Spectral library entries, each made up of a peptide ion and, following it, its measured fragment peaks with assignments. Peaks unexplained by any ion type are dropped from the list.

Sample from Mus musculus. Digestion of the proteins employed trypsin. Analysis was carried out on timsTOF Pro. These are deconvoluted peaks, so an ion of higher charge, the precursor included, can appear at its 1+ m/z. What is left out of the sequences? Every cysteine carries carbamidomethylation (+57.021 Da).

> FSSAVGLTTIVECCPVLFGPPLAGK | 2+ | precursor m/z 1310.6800
[492.243,2] = b5
[549.266,2] = b6
[582.360,7] = y6
[639.378,22] = y7
[644.335,2] = b7-H2O
[662.348,3] = b7
[745.390,1] = b8-H2O
[763.395,2] = b8
[786.447,9] = y8
[846.427,1] = b9-H2O
[847.435,1] = b9-H2O M+1
[864.448,3] = b9
[899.529,6] = y9
[959.515,4] = b10-H2O
[977.529,3] = b10
[1076.600,4] = b11
[1095.658,4] = y11
[1205.649,1] = b12
[1544.763,1] = y14
[1643.821,2] = y15
[2129.125,1] = y20
[2299.235,1] = y22
[2620.354,100] = precursor
Estimated confidence: high

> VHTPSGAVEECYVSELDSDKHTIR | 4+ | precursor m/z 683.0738
[338.177,22] = b3
[526.308,47] = y4
[579.285,46] = b6
[632.312,61] = b7-H2O
[641.813,16] = y11-H2O^2+
[654.400,55] = y5
[731.377,26] = b8-H2O
[749.389,100] = b8
[769.423,21] = y6
[781.897,33] = y13^2+
[856.456,61] = y7
[878.432,59] = b9
[953.471,23] = y8-H2O
[971.480,32] = y8
[1084.566,63] = y9
[1104.502,19] = y19^2+
[1195.596,33] = y10-H2O
[1213.615,73] = y10
[1330.572,27] = b12
[1399.714,94] = y12
[1704.798,21] = y14-H2O
[1722.809,76] = y14
[1851.853,45] = y15
[1980.898,16] = y16
Estimated confidence: high